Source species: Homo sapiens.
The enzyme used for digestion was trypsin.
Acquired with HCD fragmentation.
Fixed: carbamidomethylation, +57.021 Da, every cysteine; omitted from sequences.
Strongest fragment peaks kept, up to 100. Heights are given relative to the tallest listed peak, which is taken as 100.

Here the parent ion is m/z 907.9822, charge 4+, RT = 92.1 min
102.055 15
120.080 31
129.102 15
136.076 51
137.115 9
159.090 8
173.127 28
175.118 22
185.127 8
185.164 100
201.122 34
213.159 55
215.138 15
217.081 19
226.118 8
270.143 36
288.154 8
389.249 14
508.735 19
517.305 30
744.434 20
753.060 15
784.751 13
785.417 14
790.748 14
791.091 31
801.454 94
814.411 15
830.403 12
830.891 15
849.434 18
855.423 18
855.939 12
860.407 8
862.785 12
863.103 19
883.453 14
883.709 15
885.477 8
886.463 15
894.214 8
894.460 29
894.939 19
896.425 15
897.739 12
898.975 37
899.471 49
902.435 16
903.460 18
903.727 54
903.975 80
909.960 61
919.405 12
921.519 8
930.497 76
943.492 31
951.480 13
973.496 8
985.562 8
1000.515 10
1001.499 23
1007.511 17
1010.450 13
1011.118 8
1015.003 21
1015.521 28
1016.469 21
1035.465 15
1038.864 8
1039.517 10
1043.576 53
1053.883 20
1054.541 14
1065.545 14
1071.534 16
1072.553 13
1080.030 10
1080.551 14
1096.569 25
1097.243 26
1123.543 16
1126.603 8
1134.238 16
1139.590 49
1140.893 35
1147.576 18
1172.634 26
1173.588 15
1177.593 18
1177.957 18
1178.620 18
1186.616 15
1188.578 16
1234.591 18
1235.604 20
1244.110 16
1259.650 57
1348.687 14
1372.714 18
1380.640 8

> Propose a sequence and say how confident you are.
VLEESELARKEEMDKLLDKISELEGNLQTLR
Estimated confidence: confident, 99%

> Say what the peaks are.
175.118 y1, 389.249 y3, 517.305 y4, 744.434 y6, 801.454 y7, 930.497 y8, 1043.576 y9, 1172.634 y10, 1259.650 y11, 921.519 y16++, 985.562 y17++, 1096.569 y28+++, 1139.590 y29+++, 213.159 b2, 830.403 b14++, 894.460 b15++, 1007.511 b17++, 753.060 b19+++, 790.748 b20+++, 862.785 b22+++, 943.492 b24+++, 1000.515 b26+++, 185.164 a2, 903.727 prec-NH3++++, 102.055 immonium E, 903.975 prec-NH3++++ isotope

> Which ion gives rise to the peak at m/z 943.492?
m/z: 943.492 | Ion: b24+++ | Description: the first 24 residues (VLEESELARKEEMDKLLDKISELE), charge 3+

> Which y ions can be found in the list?
y1, y3, y4, y6, y7, y8, y9, y10, y11, y16, y17, y28 and y29.

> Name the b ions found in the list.
b2, b14, b15, b17, b19, b20, b22, b24 and b26.

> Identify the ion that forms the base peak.
The peak at m/z 185.164 belongs to a2, i.e. the first 2 residues (VL), charge 1+, minus CO.